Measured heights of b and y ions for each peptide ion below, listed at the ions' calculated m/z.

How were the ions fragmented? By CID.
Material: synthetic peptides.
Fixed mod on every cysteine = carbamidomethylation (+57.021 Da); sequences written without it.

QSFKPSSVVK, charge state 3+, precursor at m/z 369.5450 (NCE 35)
147.113, 0.705 y1
173.128, 0.064 y3++
216.644, 0.196 y4++
246.134, 0.352 b4++
246.181, 0.352 y2
260.160, 0.020 y5++
294.661, 0.060 b5++
308.687, 0.078 y6++
338.177, 0.034 b6++
345.250, 0.620 y3
363.166, 0.020 b3
372.734, 0.591 y7++
431.227, 0.077 b8++
432.282, 0.711 y4
446.269, 0.805 y8++
480.761, 1.000 b9++
489.785, 0.694 y9++
491.261, 0.091 b4
519.314, 0.430 y5
588.314, 0.024 b5
616.366, 0.913 y6
675.346, 0.004 b6
744.461, 0.015 y7
762.378, 0.004 b7
861.446, 0.026 b8

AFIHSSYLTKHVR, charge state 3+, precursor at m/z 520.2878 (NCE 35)
175.119, 0.047 y1
206.127, 0.039 y3++
219.113, 0.157 b2
235.132, 0.018 b4++
270.174, 0.010 y4++
274.187, 0.026 y2
320.698, 0.034 y5++
322.164, 0.011 b6++
332.197, 0.024 b3
377.240, 0.022 y6++
411.246, 0.225 y3
460.237, 0.033 b8++
469.256, 0.112 b4
502.288, 0.401 y8++
539.341, 0.069 y4
545.804, 0.487 y9++
556.288, 0.039 b5
614.333, 1.000 y10++
640.389, 0.121 y5
643.320, 0.018 b6
643.338, 0.018 b11++
670.875, 0.682 y11++
692.872, 0.052 b12++
744.410, 0.022 y12++
753.473, 0.014 y6
806.383, 0.043 b7
916.536, 0.009 y7
919.467, 0.032 b8
1003.568, 0.018 y8
1020.515, 0.025 b9
1090.600, 0.018 y9
1148.610, 0.009 b10

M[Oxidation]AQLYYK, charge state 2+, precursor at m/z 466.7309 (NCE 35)
147.113, 0.217 y1
219.080, 0.257 b2
310.176, 0.876 y2
347.138, 0.356 b3
460.222, 0.286 b4
473.239, 0.383 y3
586.324, 0.675 y4
623.286, 0.428 b5
714.382, 1.000 y5
785.419, 0.439 y6
786.349, 0.562 b6

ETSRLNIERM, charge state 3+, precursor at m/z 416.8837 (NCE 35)
150.058, 0.089 y1
218.105, 0.018 y3++
231.098, 0.010 b2
237.619, 0.004 b4++
274.647, 0.217 y4++
294.161, 0.014 b5++
306.159, 0.425 y2
318.130, 0.006 b3
331.668, 0.081 y5++
351.182, 0.407 b6++
388.210, 0.151 y6++
407.725, 0.233 b7++
435.202, 1.000 y3
466.261, 0.049 y7++
472.246, 0.011 b8++
474.231, 0.010 b4
509.777, 0.122 y8++
548.286, 0.555 y4
550.296, 0.040 b9++
560.301, 0.014 y9++
587.315, 0.009 b5
662.329, 0.117 y5
701.358, 0.015 b6
775.413, 0.009 y6

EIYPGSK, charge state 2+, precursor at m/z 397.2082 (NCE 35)
147.113, 0.002 y1
194.613, 0.001 y4++
234.145, 0.002 y2
243.134, 0.004 b2
276.145, 0.019 y5++
291.166, 0.017 y3
332.687, 0.001 y6++
388.219, 1.000 y4
406.197, 0.001 b3
551.282, 0.026 y5
560.271, 0.001 b5
647.304, 0.001 b6
664.366, 0.001 y6

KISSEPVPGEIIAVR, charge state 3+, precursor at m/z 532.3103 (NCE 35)
165.113, 0.001 b3++
173.116, 0.001 y3++
175.119, 0.005 y1
208.629, 0.001 b4++
229.658, 0.003 y4++
242.186, 0.001 b2
273.150, 0.001 b5++
274.187, 0.025 y2
286.200, 0.011 y5++
321.676, 0.030 b6++
329.218, 0.001 b3
345.224, 0.048 y3
350.721, 0.002 y6++
371.211, 0.055 b7++
379.232, 0.001 y7++
416.250, 0.002 b4
419.737, 0.013 b8++
427.758, 1.000 y8++
448.248, 0.007 b9++
458.309, 0.082 y4
477.293, 0.001 y9++
512.769, 0.037 b10++
525.819, 0.002 y10++
545.293, 0.031 b5
569.311, 0.073 b11++
571.393, 0.029 y5
590.340, 0.001 y11++
625.853, 0.032 b12++
633.856, 0.002 y12++
642.346, 0.030 b6
661.372, 0.030 b13++
677.372, 0.003 y13++
700.435, 0.007 y6
710.906, 0.015 b14++
741.414, 0.362 b7
757.457, 0.011 y7
838.467, 0.001 b8
854.509, 0.109 y8
895.488, 0.003 b9
953.578, 0.001 y9
1024.531, 0.011 b10
1050.631, 0.001 y10
1137.615, 0.003 b11
1179.673, 0.001 y11